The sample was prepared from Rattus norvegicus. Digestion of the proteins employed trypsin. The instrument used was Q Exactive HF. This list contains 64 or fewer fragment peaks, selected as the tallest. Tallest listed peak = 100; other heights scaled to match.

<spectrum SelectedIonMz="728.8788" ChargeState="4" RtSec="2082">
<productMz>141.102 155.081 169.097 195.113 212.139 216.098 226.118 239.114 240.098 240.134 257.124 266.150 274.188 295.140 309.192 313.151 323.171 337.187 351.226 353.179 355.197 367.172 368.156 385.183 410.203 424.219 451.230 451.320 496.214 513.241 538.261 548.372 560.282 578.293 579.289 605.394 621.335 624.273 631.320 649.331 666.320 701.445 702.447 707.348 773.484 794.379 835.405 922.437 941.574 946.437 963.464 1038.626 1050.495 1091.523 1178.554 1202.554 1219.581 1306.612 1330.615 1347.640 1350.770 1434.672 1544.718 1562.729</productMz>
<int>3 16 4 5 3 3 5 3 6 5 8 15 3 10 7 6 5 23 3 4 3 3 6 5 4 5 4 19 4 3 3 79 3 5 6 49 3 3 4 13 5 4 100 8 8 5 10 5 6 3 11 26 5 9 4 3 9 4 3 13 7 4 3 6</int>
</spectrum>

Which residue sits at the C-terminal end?
Lysine, i.e. K.

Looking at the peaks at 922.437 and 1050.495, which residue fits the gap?
The two peaks differ by 128.058; this matches glutamine (Q), residue mass 128.059.

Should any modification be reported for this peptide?
Yes. What should be reported: a TMTpro tag on K26.

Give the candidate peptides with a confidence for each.
GGTPPQQQQQQQQQPGASPPAAPGPK[+304.2071] (99%)

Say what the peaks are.
int(PA-CO) (141.102), int(PG) (155.081), int(PA) (169.097), int(PP) (195.113), b3 (216.098), int(PQ) (226.118), int(PAA) (240.134), int(QQ) (257.124), int(PPA) (266.150), b4-H2O (295.140), b4 (313.151), int(PPQ) (323.171), int(PPAA) (337.187), int(GTPP) (353.179), int(QQQ) (385.183), b5 (410.203), int(TPPQ) (424.219), int(PPQQ) (451.230), y1 (451.320), int(QQQQ) (513.241), b6 (538.261), y2 (548.372), int(PPQQQ) (579.289), y3 (605.394), b7 (666.320), y4 (702.447), int(PPQQQQ) (707.348), y5 (773.484), b8 (794.379), b9 (922.437), y7 (941.574), y8 (1038.626), b10 (1050.495), b11 (1178.554), b12 (1306.612), y12 (1350.770), b13 (1434.672), b14-H2O (1544.718), b14 (1562.729)

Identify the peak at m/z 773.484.
mz=773.484; ion=y5; description=the last 5 residues (APGPK), charge 1+

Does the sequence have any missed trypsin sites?
Count: 0.

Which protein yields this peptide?
Glutaminase kidney isoform, mitochondrial (Gls, P13264), residues 86 to 111.